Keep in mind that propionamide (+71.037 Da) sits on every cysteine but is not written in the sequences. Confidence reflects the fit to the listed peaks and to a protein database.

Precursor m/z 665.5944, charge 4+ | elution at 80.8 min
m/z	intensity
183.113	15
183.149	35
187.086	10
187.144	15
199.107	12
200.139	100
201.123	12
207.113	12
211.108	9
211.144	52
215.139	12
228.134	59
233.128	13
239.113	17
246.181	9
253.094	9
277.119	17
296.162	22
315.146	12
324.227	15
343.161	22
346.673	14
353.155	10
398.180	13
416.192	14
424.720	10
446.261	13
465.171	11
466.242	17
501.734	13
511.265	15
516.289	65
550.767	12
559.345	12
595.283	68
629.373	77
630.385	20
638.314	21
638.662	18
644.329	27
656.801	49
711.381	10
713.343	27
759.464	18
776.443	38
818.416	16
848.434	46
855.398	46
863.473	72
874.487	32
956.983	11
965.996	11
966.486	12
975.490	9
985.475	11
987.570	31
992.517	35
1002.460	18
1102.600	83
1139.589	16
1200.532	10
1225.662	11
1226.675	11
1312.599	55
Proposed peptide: AGWTIVTPPTPIIPDDHPLWMSSK, fairly high
Modifications: none
Precursor mass error: -1.2 ppm
Intensity explained: 23%
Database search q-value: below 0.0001
Neutral mass: 2658.348 Da
Residues the ladder does not order: A1-W3, I5-T7, P8-T10, P11-I12, P14-D15, D16-H17, P18-K24
Marked peaks: y7+ 848.434, y7++ 424.720, y9++ 550.767, y11+ 1312.599, y11++ 656.801, y12++ 713.343, y14++ 818.416, y17++ 965.996, y17+++ 644.329, b3+ 315.146, b4+ 416.192, y17-H2O++ 956.983, b4-H2O+ 398.180, b5-H2O+ 511.265, b7-H2O+ 711.381, int TPP 296.162, int PII 324.227, int PDDH 465.171
Probably mixed in: THNLEPYFESFINNLR, charge 3, m/z 665.33; its peaks: b2+ 239.113, b3+ 353.155, b4+ 466.242, y4+ 516.289, b5+ 595.283, y5+ 629.373, y6+ 776.443, b7+ 855.398, y7+ 863.473, y8+ 992.517, y9+ 1139.589

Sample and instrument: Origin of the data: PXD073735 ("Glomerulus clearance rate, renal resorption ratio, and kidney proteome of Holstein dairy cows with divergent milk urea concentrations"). Sample origin: Bos taurus. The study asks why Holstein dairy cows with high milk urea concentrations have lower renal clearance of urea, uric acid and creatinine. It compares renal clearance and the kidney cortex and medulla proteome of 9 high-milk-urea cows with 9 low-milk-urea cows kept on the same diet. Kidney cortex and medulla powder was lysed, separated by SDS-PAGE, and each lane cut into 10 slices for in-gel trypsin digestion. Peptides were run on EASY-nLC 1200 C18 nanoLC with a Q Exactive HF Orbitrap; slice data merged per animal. Sample conditions: strain: German Holstein; material: kidney cortex and medulla; medium: total mixed ration, 15% crude protein. Cleavage enzyme: trypsin. Note that the instrument was Q Exactive HF.